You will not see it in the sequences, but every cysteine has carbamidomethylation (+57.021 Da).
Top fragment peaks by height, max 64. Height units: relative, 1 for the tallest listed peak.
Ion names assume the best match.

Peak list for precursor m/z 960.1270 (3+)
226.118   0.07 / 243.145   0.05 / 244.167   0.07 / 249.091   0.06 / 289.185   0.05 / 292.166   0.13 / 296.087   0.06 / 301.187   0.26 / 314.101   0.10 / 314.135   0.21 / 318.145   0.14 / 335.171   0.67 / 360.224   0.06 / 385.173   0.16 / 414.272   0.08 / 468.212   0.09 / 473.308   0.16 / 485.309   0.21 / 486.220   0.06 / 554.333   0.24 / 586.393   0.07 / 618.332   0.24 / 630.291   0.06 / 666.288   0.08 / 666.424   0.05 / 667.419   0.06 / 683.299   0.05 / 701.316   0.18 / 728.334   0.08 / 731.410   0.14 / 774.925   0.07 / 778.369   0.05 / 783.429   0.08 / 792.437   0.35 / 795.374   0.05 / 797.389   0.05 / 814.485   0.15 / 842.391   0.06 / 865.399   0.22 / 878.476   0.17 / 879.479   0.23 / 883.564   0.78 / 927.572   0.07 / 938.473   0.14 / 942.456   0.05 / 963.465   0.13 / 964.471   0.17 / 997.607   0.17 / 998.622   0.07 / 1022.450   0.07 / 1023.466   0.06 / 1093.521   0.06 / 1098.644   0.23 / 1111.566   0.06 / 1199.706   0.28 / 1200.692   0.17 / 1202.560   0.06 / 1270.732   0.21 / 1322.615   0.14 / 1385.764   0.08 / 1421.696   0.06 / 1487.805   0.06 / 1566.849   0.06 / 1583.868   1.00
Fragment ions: y5 728.33 | y6 865.40 | y7 964.47 | y8 1093.52 | y10 1322.62 | y11 1421.70 | y19++ 1202.56 | b2 249.09
Best match: TM[Oxidation]LITHMQDLQEVTQEVHYENFR
Assignment confidence: probable
Other candidates: -
Chemical formula: C124H192N34O41S2
Theoretical neutral mass: 2877.3426 Da
Precursor error: +5.8 ppm
Matched intensity: 9%
Bond coverage: 8 of 22
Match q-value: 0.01

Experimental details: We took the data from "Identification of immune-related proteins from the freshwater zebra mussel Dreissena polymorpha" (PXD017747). The biological source of the sample is Dreissena polymorpha. Protease for the digest: trypsin. Run on Q Exactive HF.